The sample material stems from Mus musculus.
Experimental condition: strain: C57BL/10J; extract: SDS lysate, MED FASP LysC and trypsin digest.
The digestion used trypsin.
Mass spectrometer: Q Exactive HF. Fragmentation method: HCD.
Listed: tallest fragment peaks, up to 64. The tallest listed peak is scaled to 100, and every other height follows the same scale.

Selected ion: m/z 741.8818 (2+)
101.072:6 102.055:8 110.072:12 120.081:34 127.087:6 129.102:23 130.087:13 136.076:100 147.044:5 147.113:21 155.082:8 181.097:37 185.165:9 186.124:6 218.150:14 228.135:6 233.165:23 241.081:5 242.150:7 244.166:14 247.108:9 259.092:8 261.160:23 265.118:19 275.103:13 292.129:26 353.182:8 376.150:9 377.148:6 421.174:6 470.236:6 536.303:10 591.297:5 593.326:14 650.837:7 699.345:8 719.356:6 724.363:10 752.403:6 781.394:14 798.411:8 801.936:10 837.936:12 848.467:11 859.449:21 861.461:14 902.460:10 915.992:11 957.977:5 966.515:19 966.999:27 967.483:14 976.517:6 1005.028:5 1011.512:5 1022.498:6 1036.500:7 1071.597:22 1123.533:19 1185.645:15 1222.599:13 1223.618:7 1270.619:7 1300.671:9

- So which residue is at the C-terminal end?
  It is lysine (K).

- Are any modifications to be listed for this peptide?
  No.

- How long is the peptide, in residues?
  13 amino acid residues.

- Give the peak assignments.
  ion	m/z
y1	147.113
y5	591.297
y6	719.356
y9	1036.500
y10	1123.533
y11	1222.599
b2	261.160
y1-H2O	129.102
y1-NH3	130.087
a2	233.165
imm(Q)	101.072
imm(E)	102.055
imm(F)	120.081

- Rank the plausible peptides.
  1. LFVSCTIQSIDEK	0.99
Likely also present: YQEELNFDNPLGMRGEIAK (3+), giving y2 218.150, b2 292.129, b3 421.174, y8 861.461, y10 1071.597, y11 1185.645, y12 1300.671